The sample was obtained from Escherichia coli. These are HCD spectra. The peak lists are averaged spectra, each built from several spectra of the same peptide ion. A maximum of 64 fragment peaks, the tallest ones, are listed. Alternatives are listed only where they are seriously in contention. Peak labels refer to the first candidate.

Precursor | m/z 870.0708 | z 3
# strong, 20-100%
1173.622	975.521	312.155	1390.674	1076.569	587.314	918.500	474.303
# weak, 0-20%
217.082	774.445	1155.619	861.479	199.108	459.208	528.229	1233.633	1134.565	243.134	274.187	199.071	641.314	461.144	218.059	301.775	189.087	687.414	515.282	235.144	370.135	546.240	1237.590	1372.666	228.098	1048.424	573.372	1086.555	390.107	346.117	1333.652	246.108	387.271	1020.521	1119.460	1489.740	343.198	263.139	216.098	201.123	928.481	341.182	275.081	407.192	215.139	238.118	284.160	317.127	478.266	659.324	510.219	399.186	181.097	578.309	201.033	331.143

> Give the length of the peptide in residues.
The peptide is 25 residues long.

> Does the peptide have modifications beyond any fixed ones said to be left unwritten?
Yes, this peptide carries carbamidomethylation on C9 and carbamidomethylation on C13.

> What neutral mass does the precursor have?
With 1.00728 as the proton mass, (m/z − 1.00728) × 3 = 2607.191 Da.

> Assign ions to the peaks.
274.187 y2; 387.271 y3; 474.303 y4; 573.372 y5; 687.414 y6; 774.445 y7; 861.479 y8; 918.500 y9; 975.521 y10; 1076.569 y11; 1173.622 y12; 587.314 y12++; 1333.652 y13; 1390.674 y14; 1489.740 y15; 217.082 b2; 459.208 b4; 546.240 b5; 659.324 b6; 1048.424 b9; 1119.460 b10; 1155.619 y12-H2O; 578.309 y12-H2O++; 1372.666 y14-H2O; 199.071 b2-H2O; 312.155 b3-H2O; 528.229 b5-H2O; 641.314 b6-H2O; 189.087 a2; 181.097 internal-PT-H2O; 199.108 internal-PT; 201.123 internal-SI; 215.139 internal-TL; 216.098 internal-TGG; 218.059 internal-GC[Carbamidomethyl]; 243.134 internal-LE; 275.081 internal-NC[Carbamidomethyl]; 317.127 internal-VGC[Carbamidomethyl]; 331.143 internal-C[Carbamidomethyl]AV; 346.117 internal-NC[Carbamidomethyl]A; 390.107 internal-DNC[Carbamidomethyl]; 461.144 internal-DNC[Carbamidomethyl]A

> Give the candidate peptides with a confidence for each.
DTLESIDNC[Carbamidomethyl]AVGC[Carbamidomethyl]PTGGSSNVSIVR (confidence 99%)

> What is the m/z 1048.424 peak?
You are looking at b9 at m/z 1048.424, which corresponds to the first 9 residues (DTLESIDNC), charge 1+.

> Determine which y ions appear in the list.
y2, y3, y4, y5, y6, y7, y8, y9, y10, y11, y12, y13, y14 and y15.

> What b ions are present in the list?
b2, b4, b5, b6, b9 and b10.